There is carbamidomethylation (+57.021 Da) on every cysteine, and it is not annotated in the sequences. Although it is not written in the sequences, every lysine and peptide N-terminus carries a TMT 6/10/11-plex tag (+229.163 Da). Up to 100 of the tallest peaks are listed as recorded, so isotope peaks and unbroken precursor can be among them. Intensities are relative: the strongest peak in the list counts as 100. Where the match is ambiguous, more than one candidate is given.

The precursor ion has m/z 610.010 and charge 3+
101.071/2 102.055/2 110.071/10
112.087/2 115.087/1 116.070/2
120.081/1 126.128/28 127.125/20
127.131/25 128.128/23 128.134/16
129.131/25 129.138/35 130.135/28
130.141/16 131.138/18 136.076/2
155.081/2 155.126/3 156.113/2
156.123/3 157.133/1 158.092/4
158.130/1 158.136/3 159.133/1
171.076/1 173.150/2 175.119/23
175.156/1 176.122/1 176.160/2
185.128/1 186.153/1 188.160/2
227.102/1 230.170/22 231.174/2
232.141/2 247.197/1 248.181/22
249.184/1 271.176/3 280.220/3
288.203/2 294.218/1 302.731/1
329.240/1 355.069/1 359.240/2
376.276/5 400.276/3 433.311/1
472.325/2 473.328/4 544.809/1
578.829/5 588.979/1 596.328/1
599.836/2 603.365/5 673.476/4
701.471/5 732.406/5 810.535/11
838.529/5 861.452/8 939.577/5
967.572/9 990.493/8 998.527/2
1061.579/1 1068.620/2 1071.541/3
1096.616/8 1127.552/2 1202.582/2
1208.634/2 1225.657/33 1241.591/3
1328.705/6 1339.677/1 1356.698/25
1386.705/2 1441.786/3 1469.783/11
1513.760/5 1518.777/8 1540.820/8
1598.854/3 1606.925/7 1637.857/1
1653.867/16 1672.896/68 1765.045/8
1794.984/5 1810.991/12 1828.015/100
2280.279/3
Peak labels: 175.119 y1+, 288.203 y2+, 359.240 y3+, 472.325 y4+, 603.365 y5+, 732.406 y6+, 861.452 y7+, 990.493 y8+, 1127.552 y9+, 1241.591 y10+, 294.218 b1++, 701.471 b2+, 838.529 b3+, 967.572 b4+, 1096.616 b5+, 1225.657 b6+, 1356.698 b7+, 1469.783 b8+, 1540.820 b9+, 158.092 y1-NH3+, 271.176 y2-NH3+, 1208.634 b6-NH3+, 1339.677 b7-NH3+, 673.476 a2+, 810.535 a3+, 939.577 a4+, 1068.620 a5+, 1328.705 a7+, 1441.786 a8+, 1828.015 p+, 102.055 imm(E), 110.071 imm(H), 112.087 imm(R-NH3), 230.170 intact tag, 126.128 reporter, 127.125 reporter, 127.131 reporter, 128.128 reporter, 128.134 reporter, 129.131 reporter, 129.138 reporter, 130.135 reporter, 130.141 reporter, 131.138 reporter, 176.122 y1+ 13C, 231.174 intact tag 13C
Plausible peptides:
- KNHEEEMLALR (secure, 99%)
Intensity explained: 71%; Precursor neutral mass: 1827.008 Da

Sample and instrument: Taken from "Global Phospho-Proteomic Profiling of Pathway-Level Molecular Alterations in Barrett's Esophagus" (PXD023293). Organism of origin: Homo sapiens. Recorded for this sample: material: esophageal biopsy; multiplexed: Barrett's esophagus, paired adjacent normal and non-Barrett's control biopsies. The digesting enzyme was trypsin. These spectra were measured on Q Exactive HF-X. The software merged each recognised isotope cluster into one peak at charge 1.